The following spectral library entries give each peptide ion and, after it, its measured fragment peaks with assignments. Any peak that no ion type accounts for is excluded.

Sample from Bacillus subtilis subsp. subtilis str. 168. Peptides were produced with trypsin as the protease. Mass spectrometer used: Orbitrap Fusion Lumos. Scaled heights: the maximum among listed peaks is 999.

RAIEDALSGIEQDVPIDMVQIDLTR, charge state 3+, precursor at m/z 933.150
1514.787   34 (y13)
1497.754   293 (b14)
1399.766   38 (y12)
1398.686   195 (b13)
1300.693   999 (y11)
1203.638   41 (y10)
1155.599   101 (b11)
1090.555   145 (y9)
1026.557   195 (b10)
975.528   79 (y8)
913.473   129 (b9)
856.452   62 (b8)
844.488   74 (y7)
769.420   139 (b7)
749.381   203 (b14++)
745.420   108 (y6)
740.375   34 (b14-H2O++)
700.384   33 (y12++)
699.846   226 (b13++)
684.337   30 (internal PIDMVQ)
656.336   53 (b6)
650.850   356 (y11++)
617.361   51 (y5)
585.299   37 (b5)
504.277   81 (y4)
448.235   37 (b9-H2O++)
389.250   32 (y3)
373.135   51 (internal EQD)
355.125   59 (internal EQD-H2O)
326.171   36 (internal PID)
244.093   41 (internal QD)
ID confidence: 99%

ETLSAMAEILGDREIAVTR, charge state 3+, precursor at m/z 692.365
922.998   393 (y17++)
866.456   775 (y16++)
857.452   45 (y16-H2O++)
822.940   690 (y15++)
787.422   999 (y14++)
721.902   633 (y13++)
686.884   264 (y12++ iso1)
686.696   167 (prec-NH3+++)
686.384   212 (y12++)
686.359   113 (prec-H2O+++)
621.862   183 (y11++)
615.668   46 (y17+++)
615.280   78 (b6-H2O)
565.320   140 (y10++)
508.778   124 (y9++)
484.240   113 (b5-H2O)
446.272   44 (y4)
422.754   47 (y7++)
413.203   94 (b4-H2O)
326.171   139 (b3-H2O)
231.098   137 (b2)
213.087   133 (b2-H2O)
203.103   64 (a2)
ID confidence: 99%